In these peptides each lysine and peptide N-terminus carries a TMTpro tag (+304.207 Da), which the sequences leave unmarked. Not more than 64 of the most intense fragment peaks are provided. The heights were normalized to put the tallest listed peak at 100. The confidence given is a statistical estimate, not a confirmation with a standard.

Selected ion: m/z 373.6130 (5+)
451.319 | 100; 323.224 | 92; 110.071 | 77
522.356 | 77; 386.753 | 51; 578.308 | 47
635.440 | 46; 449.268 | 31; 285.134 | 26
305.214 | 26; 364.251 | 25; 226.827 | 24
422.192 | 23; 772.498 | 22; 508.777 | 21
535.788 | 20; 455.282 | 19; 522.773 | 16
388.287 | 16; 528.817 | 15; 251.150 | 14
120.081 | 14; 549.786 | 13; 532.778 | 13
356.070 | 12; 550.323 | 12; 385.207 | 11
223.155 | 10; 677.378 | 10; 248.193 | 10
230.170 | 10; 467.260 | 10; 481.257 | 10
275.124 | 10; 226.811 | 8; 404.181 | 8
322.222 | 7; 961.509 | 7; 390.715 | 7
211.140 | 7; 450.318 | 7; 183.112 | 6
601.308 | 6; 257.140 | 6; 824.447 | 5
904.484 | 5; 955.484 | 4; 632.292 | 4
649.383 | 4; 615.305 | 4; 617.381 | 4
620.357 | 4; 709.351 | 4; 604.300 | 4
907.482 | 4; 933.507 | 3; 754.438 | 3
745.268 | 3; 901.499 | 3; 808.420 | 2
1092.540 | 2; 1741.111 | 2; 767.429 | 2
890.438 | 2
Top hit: MGSEVFHHLAK
Reliability: 99%
Not ruled out: none
Modifications: only the fixed ones; Monoisotopic mass: 1863.0322 Da; Explained intensity: 53%; Precursor neutral mass: 1863.029 Da; Order not shown by the fragments: M1-E4
Annotation: 110.071 -> imm. H | 120.081 -> imm. F | 223.155 -> int. HL-CO | 251.150 -> int. HL | 257.140 -> int. FH-CO | 275.124 -> int. HH | 285.134 -> int. FH | 305.214 -> whole tag | 386.753 -> y4++ | 422.192 -> int. FHH | 451.319 -> y1 | 455.282 -> y5++ | 522.356 -> y2 | 528.817 -> y6++ | 615.305 -> b8++ | 635.440 -> y3 | 677.378 -> y9-H2O++ | 709.351 -> b4 | 772.498 -> y4 | 808.420 -> b5 | 955.484 -> b6 | 1092.540 -> b7

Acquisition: Digested with trypsin. Which instrument? Orbitrap Fusion Lumos.